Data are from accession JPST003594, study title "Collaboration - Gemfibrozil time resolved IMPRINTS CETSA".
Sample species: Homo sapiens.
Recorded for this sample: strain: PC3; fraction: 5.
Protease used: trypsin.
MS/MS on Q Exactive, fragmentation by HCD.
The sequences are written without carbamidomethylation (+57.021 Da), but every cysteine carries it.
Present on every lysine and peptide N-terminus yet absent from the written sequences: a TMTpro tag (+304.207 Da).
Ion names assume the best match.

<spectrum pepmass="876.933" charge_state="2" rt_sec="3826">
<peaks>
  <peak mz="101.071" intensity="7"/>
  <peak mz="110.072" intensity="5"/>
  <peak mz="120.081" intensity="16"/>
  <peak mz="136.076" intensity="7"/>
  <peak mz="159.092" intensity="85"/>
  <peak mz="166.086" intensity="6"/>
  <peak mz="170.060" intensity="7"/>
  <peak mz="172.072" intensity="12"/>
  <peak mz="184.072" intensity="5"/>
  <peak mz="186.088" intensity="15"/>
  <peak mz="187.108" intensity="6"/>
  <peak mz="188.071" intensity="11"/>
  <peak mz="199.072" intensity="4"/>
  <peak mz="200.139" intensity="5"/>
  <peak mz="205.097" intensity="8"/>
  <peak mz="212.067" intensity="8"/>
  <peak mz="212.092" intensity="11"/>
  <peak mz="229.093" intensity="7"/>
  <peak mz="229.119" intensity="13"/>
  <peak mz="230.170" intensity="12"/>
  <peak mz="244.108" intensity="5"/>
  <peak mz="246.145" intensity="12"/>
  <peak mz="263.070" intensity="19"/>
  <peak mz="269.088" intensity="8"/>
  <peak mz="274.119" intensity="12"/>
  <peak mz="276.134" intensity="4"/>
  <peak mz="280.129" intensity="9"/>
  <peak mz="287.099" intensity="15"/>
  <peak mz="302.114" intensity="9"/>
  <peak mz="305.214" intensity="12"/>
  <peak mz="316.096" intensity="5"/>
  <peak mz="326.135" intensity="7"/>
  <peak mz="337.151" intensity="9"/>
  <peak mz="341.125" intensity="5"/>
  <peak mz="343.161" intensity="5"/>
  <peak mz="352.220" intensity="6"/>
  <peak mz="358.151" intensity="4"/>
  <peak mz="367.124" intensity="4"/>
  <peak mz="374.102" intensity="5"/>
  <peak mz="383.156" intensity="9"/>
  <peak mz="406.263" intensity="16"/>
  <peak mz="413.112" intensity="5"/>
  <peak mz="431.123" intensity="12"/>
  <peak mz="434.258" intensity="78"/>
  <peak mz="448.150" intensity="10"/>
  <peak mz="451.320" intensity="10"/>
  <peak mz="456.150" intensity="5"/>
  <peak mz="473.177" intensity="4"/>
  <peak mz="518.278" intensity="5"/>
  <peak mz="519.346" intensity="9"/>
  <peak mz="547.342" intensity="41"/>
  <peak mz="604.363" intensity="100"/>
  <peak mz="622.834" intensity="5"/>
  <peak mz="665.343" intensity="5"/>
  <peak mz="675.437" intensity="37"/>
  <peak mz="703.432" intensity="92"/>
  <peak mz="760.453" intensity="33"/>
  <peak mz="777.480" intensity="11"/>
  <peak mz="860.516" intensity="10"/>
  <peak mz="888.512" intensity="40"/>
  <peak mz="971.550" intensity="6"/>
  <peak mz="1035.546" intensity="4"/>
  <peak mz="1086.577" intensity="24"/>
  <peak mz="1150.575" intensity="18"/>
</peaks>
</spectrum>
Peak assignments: y2 at 246.145, b1 at 434.258, b2 at 547.342, b3 at 604.363, b4 at 703.432, b5 at 760.453, b6 at 888.512, b7 at 1035.546, b8 at 1150.575, y2-NH3 at 229.119, y3-NH3 at 343.161, b7-CH4SO at 971.550, b8-CH4SO at 1086.577, a1 at 406.263, a2 at 519.346, a4 at 675.437, a6 at 860.516, int(GN) at 172.072, int(GQ) at 186.088, int(NN) at 229.093, int(WG) at 244.108, int(M[Oxidation]D) at 263.070, int(DW-CO) at 274.119, int(DW) at 302.114, int(WGN) at 358.151, int(GQM[Oxidation]D) at 448.150, int(DWGN) at 473.177, Q immonium at 101.071, W immonium at 159.092, whole tag at 305.214
First choice: ELGVGQM[Oxidation]DWGNNL, secure, 99%
Mods: oxidation on M7; Formula: C69[13C]7H118N18[15N]2O25S; Bond coverage: 9 of 12; Protein: 182 kDa tankyrase-1-binding protein (TNKS1BP1, Q9C0C2); Residues: 1303-1315; Termini: one end was not made by the enzyme; Order not shown by the fragments: W9-N11, N12-L13